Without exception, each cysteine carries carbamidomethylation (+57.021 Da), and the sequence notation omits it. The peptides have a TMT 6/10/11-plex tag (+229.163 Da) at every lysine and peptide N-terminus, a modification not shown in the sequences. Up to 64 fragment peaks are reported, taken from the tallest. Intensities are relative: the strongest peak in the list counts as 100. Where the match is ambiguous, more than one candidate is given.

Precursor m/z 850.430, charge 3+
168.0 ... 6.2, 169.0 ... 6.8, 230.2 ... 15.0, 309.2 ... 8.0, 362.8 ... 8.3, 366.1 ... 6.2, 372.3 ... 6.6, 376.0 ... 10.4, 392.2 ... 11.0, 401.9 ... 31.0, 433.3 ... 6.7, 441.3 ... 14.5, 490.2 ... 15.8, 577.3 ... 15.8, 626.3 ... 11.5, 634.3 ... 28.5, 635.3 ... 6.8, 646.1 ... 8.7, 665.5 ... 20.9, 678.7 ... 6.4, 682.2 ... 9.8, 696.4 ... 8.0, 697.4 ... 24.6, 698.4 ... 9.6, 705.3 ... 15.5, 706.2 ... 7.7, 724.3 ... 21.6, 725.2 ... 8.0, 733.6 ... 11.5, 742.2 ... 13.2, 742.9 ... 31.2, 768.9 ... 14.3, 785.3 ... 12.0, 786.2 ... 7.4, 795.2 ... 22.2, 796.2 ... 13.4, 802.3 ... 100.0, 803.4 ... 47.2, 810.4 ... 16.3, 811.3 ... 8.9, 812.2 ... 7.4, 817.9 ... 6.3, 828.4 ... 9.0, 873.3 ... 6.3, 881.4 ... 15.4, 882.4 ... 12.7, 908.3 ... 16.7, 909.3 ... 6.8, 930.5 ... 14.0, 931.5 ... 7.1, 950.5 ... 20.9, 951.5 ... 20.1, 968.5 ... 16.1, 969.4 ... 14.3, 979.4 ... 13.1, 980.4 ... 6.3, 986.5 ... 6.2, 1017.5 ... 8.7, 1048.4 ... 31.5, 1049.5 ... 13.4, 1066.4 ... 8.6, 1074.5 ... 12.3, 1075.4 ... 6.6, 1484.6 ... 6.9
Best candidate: AAS[Phospho]GGAALASPGPGTGSGAPAGSGGK (prob. 99%)
Monoisotopic mass: 2548.2688 Da
Explained intensity: 73%
Bond coverage: 17 of 25
Taxon: Homo sapiens
Observed mass: 2548.268 Da
Order taken from the database: A1-A2, S3-A6, P11-G12, P13-T15, G25-K26
Fragment matches: 433.3 = y2, 490.2 = y3, 577.3 = y4, 634.3 = y5, 705.3 = y6, 802.3 = y7, 401.9 = y7++, 873.3 = y8, 930.5 = y9, 1017.5 = y10, 1074.5 = y11, 665.5 = y14++, 742.9 = y16++, 372.3 = b2, 724.3 = b6, 362.8 = b6++, 795.2 = b7, 908.3 = b8, 979.4 = b9, 1066.4 = b10, 785.3 = y7-NH3, 626.3 = b6-H3PO4, 697.4 = b7-H3PO4, 881.4 = b9-H3PO4, 968.5 = b10-H3PO4, 1048.4 = b10-H2O, 678.7 = b14-H2O++, 441.3 = b3-H3PO4 or b9-H3PO4++, 810.4 = b8-H3PO4 or b17++, 817.9 = p-H3PO4+++, 698.4 = b7-H3PO4 M+1, 725.2 = b6 M+1, 786.2 = y7-NH3 M+1, 796.2 = b7 M+1, 803.4 = y7 M+1, 909.3 = b8 M+1, 931.5 = y9 M+1, 980.4 = b9 M+1, 1049.5 = b10-H2O M+1, 1075.4 = y11 M+1

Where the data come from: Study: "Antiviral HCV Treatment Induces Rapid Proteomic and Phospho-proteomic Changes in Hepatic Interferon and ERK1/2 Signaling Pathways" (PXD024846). The sample comes from Homo sapiens. Sample details: material: liver biopsy; clinical group: chronic hepatitis C virus infection; treatment: before and after direct-acting antiviral therapy mixed in TMT plex. Instrument of acquisition: Orbitrap Fusion. The fragment scans are low resolution (about ±0.5 m/z).